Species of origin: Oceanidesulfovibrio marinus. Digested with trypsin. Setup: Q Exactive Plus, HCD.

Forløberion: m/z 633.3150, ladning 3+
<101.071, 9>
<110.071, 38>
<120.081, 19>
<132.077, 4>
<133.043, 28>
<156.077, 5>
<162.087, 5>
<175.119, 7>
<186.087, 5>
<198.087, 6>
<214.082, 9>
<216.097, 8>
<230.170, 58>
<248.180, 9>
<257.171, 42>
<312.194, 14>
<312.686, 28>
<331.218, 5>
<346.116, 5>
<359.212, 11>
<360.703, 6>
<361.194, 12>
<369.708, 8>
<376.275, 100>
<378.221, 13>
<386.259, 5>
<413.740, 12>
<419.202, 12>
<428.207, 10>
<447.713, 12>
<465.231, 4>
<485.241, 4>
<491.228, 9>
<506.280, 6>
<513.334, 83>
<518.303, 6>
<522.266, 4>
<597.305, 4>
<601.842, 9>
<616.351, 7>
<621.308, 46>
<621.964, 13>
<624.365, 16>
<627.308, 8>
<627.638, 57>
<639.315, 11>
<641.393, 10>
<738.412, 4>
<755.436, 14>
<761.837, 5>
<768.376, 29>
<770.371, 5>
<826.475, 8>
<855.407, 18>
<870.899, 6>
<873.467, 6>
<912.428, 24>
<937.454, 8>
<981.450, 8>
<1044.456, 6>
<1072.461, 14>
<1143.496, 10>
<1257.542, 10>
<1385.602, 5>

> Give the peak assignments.
376.275,y1 +K(tmt)
513.334,y2 +H
257.171,y2 2+
641.393,y3 +Q
755.436,y4 +N
378.221,y4 2+
826.475,y5 +A
413.740,y5 2+
522.266,y7 2+ +GC(cam)
639.315,y9 2+ +FS
770.371,y11 2+ +FD
359.212,b1 +(tmt)-E
506.280,b2 +F
621.308,b3 +D
768.376,b4 +F
855.407,b5 +S
912.428,b6 +G
1072.461,b7 +C(cam)
1143.496,b8 +A
1257.542,b9 +N
1385.602,b10 +Q
761.837,b11 2+ +H
624.365,y3-NH3
312.686,y3-NH3 2+
738.412,y4-NH3
369.708,y4-NH3 2+
485.241,y6-NH3 2+
331.218,a1
627.308,p-H2O 3+
627.638,p-NH3 3+
186.087,internal AN
346.116,internal C(cam)AN
101.071,Imm-Q
110.071,Imm-H
120.081,Imm-F
133.043,Imm-C(cam)
230.170,intact tag

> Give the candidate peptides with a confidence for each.
1) (tmt)-EFDFSGC(cam)ANQHK(tmt) [confident]

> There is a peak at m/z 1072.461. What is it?
m/z 1072.461 represents b7, namely the first 7 residues (EFDFSGC), charge 1+.

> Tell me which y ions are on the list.
y1, y2, y3, y4, y5, y7, y9 and y11.

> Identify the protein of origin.
Phosphoenolpyruvate carboxykinase (ATP) (E8L03_05660, A0ABX6NCW6), residues 247 to 258; the same sequence is also encoded elsewhere (other genes: 1).

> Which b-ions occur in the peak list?
b1, b2, b3, b4, b5, b6, b7, b8, b9, b10 and b11.